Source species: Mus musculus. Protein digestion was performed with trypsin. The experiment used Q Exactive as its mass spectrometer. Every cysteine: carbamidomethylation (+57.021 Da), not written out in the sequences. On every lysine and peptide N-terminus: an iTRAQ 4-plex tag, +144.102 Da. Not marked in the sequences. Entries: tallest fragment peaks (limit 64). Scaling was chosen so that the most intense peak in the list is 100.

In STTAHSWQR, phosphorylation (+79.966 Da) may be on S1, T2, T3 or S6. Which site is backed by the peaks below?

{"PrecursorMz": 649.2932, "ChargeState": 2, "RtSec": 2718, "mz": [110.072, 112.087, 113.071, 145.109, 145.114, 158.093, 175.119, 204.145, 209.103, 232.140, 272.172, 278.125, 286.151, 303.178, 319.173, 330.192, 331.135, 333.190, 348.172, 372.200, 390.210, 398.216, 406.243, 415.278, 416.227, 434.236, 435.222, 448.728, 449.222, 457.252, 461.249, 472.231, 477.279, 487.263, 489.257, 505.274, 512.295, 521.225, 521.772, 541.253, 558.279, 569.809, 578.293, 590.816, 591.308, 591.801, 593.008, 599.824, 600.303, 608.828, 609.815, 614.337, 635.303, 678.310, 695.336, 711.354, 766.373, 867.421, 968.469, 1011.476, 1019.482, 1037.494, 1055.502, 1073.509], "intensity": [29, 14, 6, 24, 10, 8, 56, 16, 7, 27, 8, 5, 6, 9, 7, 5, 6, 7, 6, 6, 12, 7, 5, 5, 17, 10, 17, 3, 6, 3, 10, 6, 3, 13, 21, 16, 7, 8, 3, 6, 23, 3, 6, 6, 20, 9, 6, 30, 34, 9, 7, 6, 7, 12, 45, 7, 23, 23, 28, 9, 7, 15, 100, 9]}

Modification at S6 explains b3 at 434.236 and b4 at 505.274; modification at T3 does not. b2 at 333.190, b3 at 434.236 and b4 at 505.274 will fit S6 but will not fit T2. The evidence from b1 at 232.140, b3 at 434.236 and b4 at 505.274 fits S6 and not S1. Modified at S6: STTAHS[Phospho]WQR.

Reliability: very strong, 99%
Ion assignments: 175.119 y1 | 695.336 y5-H3PO4 | 600.303 prec-H3PO4++ | 110.072 imm H | 968.469 y8-H3PO4 | 232.140 b1 | 145.109 tag ion | 558.279 y4-H3PO4 | 766.373 y6-H3PO4 | 867.421 y7-H3PO4 | 489.257 y3 | 416.227 b3-H2O | 204.145 a1 | 505.274 b4 | 112.087 imm R-NH3 | 487.263 b4-H2O | 434.236 b3 | 303.178 y2 | 158.093 y1-NH3 | 209.103 int. AH | 333.190 b2 | 711.354 b6-H3PO4 | 286.151 y2-NH3 | 449.222 b7-H3PO4++ | 472.231 y3-NH3 | 348.172 y5-H3PO4++ | 406.243 a3 | 477.279 a4